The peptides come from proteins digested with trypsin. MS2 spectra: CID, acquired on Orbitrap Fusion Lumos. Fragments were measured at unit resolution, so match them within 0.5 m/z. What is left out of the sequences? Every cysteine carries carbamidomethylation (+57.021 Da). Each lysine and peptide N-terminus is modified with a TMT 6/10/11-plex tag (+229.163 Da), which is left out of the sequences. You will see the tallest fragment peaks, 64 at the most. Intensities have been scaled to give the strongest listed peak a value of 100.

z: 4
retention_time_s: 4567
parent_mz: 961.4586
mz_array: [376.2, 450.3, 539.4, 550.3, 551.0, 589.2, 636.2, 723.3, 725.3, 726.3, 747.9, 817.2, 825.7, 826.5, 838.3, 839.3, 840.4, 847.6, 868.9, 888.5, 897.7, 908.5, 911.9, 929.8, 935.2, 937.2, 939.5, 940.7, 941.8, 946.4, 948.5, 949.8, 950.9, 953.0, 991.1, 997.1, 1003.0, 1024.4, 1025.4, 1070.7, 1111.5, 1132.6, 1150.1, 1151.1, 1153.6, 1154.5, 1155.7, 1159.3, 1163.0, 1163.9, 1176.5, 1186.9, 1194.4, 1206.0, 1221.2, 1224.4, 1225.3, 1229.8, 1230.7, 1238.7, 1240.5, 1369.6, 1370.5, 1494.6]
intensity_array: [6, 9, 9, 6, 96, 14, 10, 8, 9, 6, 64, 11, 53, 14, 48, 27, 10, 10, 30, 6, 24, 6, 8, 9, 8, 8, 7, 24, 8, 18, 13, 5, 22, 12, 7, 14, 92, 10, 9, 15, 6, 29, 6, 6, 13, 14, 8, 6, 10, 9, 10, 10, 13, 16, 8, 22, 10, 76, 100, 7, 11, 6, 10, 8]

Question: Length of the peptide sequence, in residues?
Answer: Residues: 28.

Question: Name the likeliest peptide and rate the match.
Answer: GYWSDWSEEASGTTYEDRPSRPPSFWYK [99%]

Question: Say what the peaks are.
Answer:
- y10++ or y16-H2O+++, 747.9
- y19+++ or y11++, 825.7
- b5+, 838.3
- b5+ M+1, 839.3
- y22+++, 940.7
- b21+++, 897.7
- b19++, 1224.4
- y15-H2O++, 1070.7
- y7+, 1153.6
- b8+, 1240.5
- b6+, 1024.4
- b3+, 636.2
- y2+, 539.4
- y3+, 725.3
- b22+++, 929.8
- b2+, 450.3
- b4+, 723.3
- y1+, 376.2
- b9+, 1369.6
- b7+, 1111.5

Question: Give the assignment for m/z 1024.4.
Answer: What appears at m/z 1024.4 is b6+, namely the first 6 residues (GYWSDW), charge 1+.